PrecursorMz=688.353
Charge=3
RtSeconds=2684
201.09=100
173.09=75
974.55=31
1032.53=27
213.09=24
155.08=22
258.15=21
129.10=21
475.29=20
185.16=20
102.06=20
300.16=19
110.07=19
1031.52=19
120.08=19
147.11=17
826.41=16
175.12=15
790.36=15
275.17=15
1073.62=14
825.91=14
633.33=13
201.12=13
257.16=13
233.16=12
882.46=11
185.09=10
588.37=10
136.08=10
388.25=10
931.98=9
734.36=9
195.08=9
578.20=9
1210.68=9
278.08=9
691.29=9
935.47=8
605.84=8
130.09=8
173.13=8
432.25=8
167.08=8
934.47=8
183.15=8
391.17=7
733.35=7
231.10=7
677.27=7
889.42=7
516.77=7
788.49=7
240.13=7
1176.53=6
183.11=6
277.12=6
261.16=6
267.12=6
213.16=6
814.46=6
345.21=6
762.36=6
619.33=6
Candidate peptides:
* AEVIM(diox)NYHVGETVLSLQK (prob. 85%)
* something unlisted (prob. 15%)
PTMs: dioxidation on M5
Formula: C90H147N23O30S
Calculated monoisotopic mass: 2062.0405 Da
Cleavages seen: 12 of 17
Protein: Splicing factor 3B subunit 3 (SF3B3, Q15393)
Species: Homo sapiens
Residues whose order the peaks leave open: A1-E2, M5-Y7, G10-E11, T12-V13
Labelled peaks:
mz,ion
102.06,imm E
110.07,imm H
129.10,y1-H2O
130.09,y1-NH3
136.08,imm Y
147.11,y1
173.09,a2
173.13,TV-CO internal
183.11,TV-H2O internal
185.16,VI-CO internal
201.09,b2
201.12,TV internal
213.09,ET-H2O internal
213.16,VI internal
231.10,ET internal
257.16,y2-H2O
258.15,y2-NH3
275.17,y2
277.12,IM(diox) internal
278.08,M(diox)N internal
300.16,b3
388.25,y3
391.17,IM(diox)N internal
475.29,y4
578.20,M(diox)NYH internal
588.37,y5
605.84,y11 2+
788.49,y7
825.91,y14 2+
826.41,y14 2+ isotope
882.46,y15 2+
931.98,y16 2+
974.55,y9
1073.62,y10
1210.68,y11

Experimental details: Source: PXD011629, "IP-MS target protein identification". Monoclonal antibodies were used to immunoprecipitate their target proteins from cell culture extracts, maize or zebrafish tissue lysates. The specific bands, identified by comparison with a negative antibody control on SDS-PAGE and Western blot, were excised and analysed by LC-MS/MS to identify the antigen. Sample details: material: SDS-PAGE gel band of immunoprecipitate; treatment: immunoprecipitation with monoclonal antibody; extract: antibody pull-down, in-gel digest. Protease: trypsin. For these spectra the fragmentation method was HCD.